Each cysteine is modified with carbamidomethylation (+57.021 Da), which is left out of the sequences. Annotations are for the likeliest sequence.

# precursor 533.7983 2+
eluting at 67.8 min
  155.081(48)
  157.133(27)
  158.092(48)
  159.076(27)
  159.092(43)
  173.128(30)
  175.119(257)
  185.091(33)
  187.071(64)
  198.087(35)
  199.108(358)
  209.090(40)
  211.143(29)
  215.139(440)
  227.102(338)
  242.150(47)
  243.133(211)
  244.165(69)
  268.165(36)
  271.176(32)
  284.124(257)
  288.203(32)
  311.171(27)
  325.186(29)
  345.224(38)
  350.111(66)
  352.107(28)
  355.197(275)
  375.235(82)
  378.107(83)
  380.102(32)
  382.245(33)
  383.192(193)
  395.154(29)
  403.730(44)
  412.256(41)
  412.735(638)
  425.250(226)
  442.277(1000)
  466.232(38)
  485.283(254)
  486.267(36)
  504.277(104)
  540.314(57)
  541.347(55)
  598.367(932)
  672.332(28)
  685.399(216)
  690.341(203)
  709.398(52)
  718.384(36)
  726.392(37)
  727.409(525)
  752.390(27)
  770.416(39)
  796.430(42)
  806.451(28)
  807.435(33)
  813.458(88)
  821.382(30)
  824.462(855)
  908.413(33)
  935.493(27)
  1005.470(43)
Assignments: 175.119 y1 | 288.203 y2 | 345.224 y3 | 442.277 y4 | 541.347 y5 | 271.176 y5++ | 598.367 y6 | 727.409 y7 | 824.462 y8 | 412.735 y8++ | 243.133 b2 | 158.092 y1-NH3 | 425.250 y4-NH3 | 709.398 y7-H2O | 806.451 y8-H2O | 807.435 y8-NH3 | 403.730 y8-H2O++ | 935.493 y9-H2O | 215.139 a2 | 155.081 int PG | 159.076 int EG-CO | 187.071 int EG | 199.108 int EP-CO | 209.090 int EP-H2O | 227.102 int EP | 268.165 int PGL | 284.124 int PEG | 311.171 int GVPG | 383.192 int PEGV
Best match: IEPEGVPGLR 0.99
PTMs: none
Cleavages seen: 8 of 9
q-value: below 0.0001
From protein: CAIB/BAIF family protein (SPO0820, Q5LV82)
Measured neutral mass: 1065.582 Da
Order not shown by the fragments: I1-E2

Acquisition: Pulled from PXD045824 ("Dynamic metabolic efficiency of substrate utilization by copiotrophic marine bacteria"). Species in the dataset: Alteromonas macleodii and Ruegeria pomeroyi DSS-3. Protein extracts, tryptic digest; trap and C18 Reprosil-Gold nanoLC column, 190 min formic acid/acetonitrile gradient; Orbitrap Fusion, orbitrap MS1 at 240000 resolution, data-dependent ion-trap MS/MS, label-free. Experimental condition: strain: DSS-3; material: cells; medium: glucose + acetate. Peptides were produced with trypsin as the protease. The instrument used was Orbitrap Fusion.